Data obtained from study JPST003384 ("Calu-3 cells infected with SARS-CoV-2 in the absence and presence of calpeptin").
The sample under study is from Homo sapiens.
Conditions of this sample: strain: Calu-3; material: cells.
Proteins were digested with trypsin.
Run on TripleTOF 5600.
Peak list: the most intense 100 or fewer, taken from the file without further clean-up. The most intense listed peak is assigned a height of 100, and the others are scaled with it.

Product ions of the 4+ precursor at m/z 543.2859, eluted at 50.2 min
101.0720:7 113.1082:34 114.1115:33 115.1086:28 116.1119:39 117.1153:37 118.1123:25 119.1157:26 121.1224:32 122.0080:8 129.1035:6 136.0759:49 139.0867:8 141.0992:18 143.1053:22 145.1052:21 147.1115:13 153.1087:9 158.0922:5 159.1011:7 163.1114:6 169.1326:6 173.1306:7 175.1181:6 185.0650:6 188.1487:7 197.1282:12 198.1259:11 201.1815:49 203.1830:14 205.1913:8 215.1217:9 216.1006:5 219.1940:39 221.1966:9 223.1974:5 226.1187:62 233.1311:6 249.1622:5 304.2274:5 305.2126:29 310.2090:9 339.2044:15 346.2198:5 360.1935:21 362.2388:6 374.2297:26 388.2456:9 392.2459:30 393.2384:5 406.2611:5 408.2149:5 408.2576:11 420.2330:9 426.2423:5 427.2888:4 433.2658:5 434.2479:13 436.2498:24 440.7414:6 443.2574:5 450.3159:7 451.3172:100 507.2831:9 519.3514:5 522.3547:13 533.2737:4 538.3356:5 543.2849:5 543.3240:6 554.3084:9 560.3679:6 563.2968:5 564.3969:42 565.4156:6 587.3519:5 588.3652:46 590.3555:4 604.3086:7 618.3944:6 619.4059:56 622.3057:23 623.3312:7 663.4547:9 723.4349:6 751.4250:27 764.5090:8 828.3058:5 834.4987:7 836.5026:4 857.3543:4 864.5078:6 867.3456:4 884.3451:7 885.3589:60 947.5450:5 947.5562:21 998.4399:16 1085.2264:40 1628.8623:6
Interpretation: [iTRAQ8plex]-MADC[Methylthio]GGLPQISQPAK[iTRAQ8plex]
Probability correct: 99%
Modifications: an iTRAQ 8-plex tag on the N-terminus, methylthio (MMTS) blocking on C4 and an iTRAQ 8-plex tag on K15
Elemental formula: C78[13C]14H156N24[15N]2O27S3
Calculated mass: 2169.1206 Da
Precursor mass error: -2.8 ppm
Organism: Homo sapiens
Observed mass: 2169.114 Da
What each peak is: 101.0720 = Q immonium | 113.1082 = reporter | 114.1115 = reporter | 115.1086 = reporter | 116.1119 = reporter | 117.1153 = reporter | 118.1123 = reporter | 119.1157 = reporter | 121.1224 = reporter | 305.2126 = intact tag | 310.2090 = y3^2 | 339.2044 = LPQ internal | 374.2297 = y4^2 | 408.2576 = a1 | 436.2498 = b1 | 451.3172 = y1 | 507.2831 = b2 | 522.3547 = y2 | 543.2849 = precursor^4 | 604.3086 = b3-H2O | 619.4059 = y3 | 622.3057 = b3 | 834.4987 = y5 | 857.3543 = a6 | 867.3456 = b6-H2O | 885.3589 = b6 | 998.4399 = b7